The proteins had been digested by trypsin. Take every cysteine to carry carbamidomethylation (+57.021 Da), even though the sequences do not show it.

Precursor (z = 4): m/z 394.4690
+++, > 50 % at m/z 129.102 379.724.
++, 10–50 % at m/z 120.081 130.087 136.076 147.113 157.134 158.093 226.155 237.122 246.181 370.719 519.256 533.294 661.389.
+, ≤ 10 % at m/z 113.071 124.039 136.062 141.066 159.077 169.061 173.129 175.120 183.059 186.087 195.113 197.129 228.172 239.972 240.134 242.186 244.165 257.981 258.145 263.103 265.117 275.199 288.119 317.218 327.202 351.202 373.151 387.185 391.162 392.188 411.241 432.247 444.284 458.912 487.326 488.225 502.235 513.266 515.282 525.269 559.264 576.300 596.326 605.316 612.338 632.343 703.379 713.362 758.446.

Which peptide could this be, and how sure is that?
NAIKQFDPKTGEVK
P(correct): 0.99

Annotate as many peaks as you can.
120.081 = imm. F, 129.102 = y1-H2O, 130.087 = y1-NH3, 141.066 = internal TG-H2O, 147.113 = y1, 158.093 = a2, 159.077 = internal TG, 169.061 = b2-NH3, 186.087 = b2, 226.155 = internal PK, 228.172 = y2-H2O, 242.186 = internal IK, 246.181 = y2, 258.145 = y5-H2O++, 263.103 = internal FD, 288.119 = internal TGE, 327.202 = internal PKT, 370.719 = y7-H2O++, 379.724 = y7++, 387.185 = internal TGEV, 391.162 = internal QFD, 432.247 = y4, 513.266 = internal PKTGE, 515.282 = y5-H2O, 519.256 = internal KQFD, 533.294 = y5, 612.338 = internal PKTGEV, 661.389 = y6, 758.446 = y7